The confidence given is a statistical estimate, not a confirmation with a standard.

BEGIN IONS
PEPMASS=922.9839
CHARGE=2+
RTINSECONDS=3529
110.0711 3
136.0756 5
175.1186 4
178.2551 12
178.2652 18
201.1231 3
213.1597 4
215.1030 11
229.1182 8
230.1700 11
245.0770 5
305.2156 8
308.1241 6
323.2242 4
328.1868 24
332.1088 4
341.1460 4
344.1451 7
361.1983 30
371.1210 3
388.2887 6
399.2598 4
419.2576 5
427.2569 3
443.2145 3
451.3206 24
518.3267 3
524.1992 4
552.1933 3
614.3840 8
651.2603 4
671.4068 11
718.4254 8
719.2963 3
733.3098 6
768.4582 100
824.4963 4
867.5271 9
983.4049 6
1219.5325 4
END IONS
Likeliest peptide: VDLVDESGYVPGYK(tmtpro)
Estimated probability: 0.99
Elemental formula: C78[13C]7H130N16[15N]2O27
Monoisotopic mass: 1843.9528 Da
Precursor error: +0.2 ppm
Share of listed intensity explained: 63%
Backbone bonds with an ion: 8 of 13
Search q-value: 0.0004
From protein: Tubulin polymerization-promoting protein (Tppp, Q7TQD2)
Protein positions: 192-205
Measured neutral mass: 1843.953 Da
Order taken from the database: V1-D2, D5-Y9
Identified fragments: 451.3206 -> y1, 614.3840 -> y2, 671.4068 -> y3, 768.4582 -> y4, 867.5271 -> y5, 215.1030 -> b2, 328.1868 -> b3, 427.2569 -> b4, 399.2598 -> a4, 201.1231 -> internal DL-CO, 213.1597 -> internal LV, 229.1182 -> internal DL, 245.0770 -> internal DE, 308.1241 -> internal SGY, 332.1088 -> internal DES, 344.1451 -> internal VDE, 443.2145 -> internal DLVD, 136.0756 -> imm. Y, 305.2156 -> tag ion

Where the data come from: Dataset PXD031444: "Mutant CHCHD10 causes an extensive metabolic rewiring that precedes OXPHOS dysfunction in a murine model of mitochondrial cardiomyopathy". The biological source of the sample is Mus musculus. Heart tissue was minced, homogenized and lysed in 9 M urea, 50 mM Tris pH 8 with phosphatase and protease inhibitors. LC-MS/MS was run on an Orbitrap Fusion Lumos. Proteolysis: trypsin. Which instrument and fragmentation? Orbitrap Fusion Lumos and HCD.